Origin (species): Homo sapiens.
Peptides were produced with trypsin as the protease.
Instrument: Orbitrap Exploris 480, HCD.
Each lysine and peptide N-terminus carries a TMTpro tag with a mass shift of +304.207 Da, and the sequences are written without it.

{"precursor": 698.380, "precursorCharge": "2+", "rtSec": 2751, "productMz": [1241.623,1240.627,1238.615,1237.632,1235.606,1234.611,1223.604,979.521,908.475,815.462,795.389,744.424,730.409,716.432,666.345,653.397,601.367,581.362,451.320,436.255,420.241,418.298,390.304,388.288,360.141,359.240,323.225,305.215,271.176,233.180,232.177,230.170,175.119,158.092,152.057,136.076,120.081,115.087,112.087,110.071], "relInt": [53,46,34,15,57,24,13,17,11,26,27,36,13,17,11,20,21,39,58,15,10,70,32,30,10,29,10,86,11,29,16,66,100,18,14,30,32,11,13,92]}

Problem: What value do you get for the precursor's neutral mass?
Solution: Multiplying (m/z − 1.00728) by 2 gives a neutral mass of 1394.745 Da.

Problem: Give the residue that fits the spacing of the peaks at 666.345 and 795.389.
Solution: Spacing 129.044 -> glutamate (E), residue mass 129.043.

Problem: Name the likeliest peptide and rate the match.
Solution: MTEELEALR (high, 99%)

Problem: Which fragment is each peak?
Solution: [(175.119, "y1"), (359.240, "y3"), (601.367, "y5"), (730.409, "y6"), (436.255, "b1"), (666.345, "b3"), (795.389, "b4"), (908.475, "b5"), (158.092, "y1-17"), (271.176, "y2-17"), (360.141, "internal TEE"), (112.087, "Imm-R-17"), (305.215, "intact tag")]

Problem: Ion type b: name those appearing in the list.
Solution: b1, b3, b4 and b5.

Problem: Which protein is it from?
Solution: Serine/threonine-protein kinase MRCK alpha (CDC42BPA, Q5VT25), residues 845 to 853 (other genes whose proteins hold it: 1).

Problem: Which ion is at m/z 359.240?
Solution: For m/z 359.240, the assignment is y3: the last 3 residues (ALR), charge 1+.

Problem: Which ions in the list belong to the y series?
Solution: y1, y3, y5 and y6.